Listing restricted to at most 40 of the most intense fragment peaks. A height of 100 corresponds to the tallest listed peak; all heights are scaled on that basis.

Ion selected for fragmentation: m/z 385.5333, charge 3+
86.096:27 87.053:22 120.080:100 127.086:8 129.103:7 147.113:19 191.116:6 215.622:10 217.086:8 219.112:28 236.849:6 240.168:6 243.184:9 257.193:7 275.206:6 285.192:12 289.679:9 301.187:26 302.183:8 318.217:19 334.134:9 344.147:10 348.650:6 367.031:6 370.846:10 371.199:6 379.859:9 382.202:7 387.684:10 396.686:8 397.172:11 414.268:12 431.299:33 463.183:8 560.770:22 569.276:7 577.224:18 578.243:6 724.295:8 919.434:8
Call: FADENFIK(carb)K
Certainty: 0.90
Modifications: carbamylation on K8 | Molecular formula: C53H79N13O16 | Theoretical neutral mass: 1153.5768 Da | Error: +1.1 ppm | Share of listed intensity explained: 60% | Cleavages seen: 6 of 8 | Order taken from the database: F1-A2, D3-E4
Assignments:
86.096	imm. L/I
120.080	imm. F
129.103	y1-H2O
147.113	y1
191.116	a2
219.112	b2
285.192	int IK(carb)
301.187	y2-NH3
318.217	y2
379.859	p-NH3^3
414.268	y3-NH3
431.299	y3
463.183	b4
577.224	b5
724.295	b6

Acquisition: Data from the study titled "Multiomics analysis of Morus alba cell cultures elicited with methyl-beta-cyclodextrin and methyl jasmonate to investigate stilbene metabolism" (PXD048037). The sample was obtained from Morus alba. Sample details: material: suspension culture cells; extract: total protein, phenol extraction, tryptic digest. Protein digestion was performed with trypsin. Fragmentation by CID; spectra measured on 6550 iFunnel Q-TOF LC/MS.